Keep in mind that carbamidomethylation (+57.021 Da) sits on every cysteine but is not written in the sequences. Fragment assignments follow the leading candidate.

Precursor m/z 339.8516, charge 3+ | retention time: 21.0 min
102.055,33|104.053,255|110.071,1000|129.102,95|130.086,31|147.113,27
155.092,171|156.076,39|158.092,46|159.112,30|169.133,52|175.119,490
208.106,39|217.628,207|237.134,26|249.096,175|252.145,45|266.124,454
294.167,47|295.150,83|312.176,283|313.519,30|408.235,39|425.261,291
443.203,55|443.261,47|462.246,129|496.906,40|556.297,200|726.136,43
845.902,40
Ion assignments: y1 +R at 175.119; y2 +H at 312.176; y3 +L at 425.261; y4 +M at 556.297; b2 +HQ at 266.124; b4 +PV at 462.246; y1-NH3 at 158.092; y2-H2O at 294.167; y2-NH3 at 295.150; y3-NH3 at 408.235; b2-NH3 at 249.096; M immonium at 104.053; H immonium at 110.071
Ranking: {"HQPVMLHR": 0.99}
Modifications: none
Molecular formula: C44H72N16O10S
Calculated mass: 1016.5338 Da
Protein match: Threonine--tRNA ligase (thrS, A0AA87NLQ4)
Position in protein: 451-458

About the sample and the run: Conditions of this sample: material: cell pellet. Digest: trypsin. Acquisition was done on Q Exactive.